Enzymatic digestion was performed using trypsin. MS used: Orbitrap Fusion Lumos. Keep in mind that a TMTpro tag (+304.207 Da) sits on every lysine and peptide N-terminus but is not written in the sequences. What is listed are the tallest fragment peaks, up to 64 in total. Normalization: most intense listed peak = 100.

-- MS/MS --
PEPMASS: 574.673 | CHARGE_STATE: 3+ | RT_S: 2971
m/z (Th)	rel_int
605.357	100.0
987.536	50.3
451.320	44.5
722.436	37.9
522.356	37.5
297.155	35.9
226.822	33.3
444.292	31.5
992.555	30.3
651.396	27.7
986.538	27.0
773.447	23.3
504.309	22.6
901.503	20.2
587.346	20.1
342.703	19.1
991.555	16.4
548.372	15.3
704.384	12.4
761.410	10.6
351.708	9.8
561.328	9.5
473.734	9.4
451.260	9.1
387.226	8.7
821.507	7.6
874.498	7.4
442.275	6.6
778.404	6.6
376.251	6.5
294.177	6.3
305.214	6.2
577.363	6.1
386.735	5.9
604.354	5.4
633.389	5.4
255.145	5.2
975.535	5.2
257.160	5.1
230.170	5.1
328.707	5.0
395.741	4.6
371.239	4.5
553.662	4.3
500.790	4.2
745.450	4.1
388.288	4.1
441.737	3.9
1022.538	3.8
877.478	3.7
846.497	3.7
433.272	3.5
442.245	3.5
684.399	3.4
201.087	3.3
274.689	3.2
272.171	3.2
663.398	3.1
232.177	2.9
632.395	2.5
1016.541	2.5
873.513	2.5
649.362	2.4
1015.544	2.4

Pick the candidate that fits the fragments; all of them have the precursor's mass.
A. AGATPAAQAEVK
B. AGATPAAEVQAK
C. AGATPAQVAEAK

The answer is C. b and y ions that find a matching peak: 6 for A, 7 for B and 11 for C.

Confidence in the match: 99%
Ion assignments:
451.320 → y1
522.356 → y2
651.396 → y3
722.436 → y4
821.507 → y5
376.251 → b1
433.272 → b2
504.309 → b3
605.357 → b4
773.447 → b6
901.503 → b7
633.389 → y3-H2O
587.346 → b4-H2O
684.399 → b5-H2O
577.363 → a4
745.450 → a6
873.513 → a7
201.087 → internal AE
297.155 → internal PAQ
305.214 → tag ion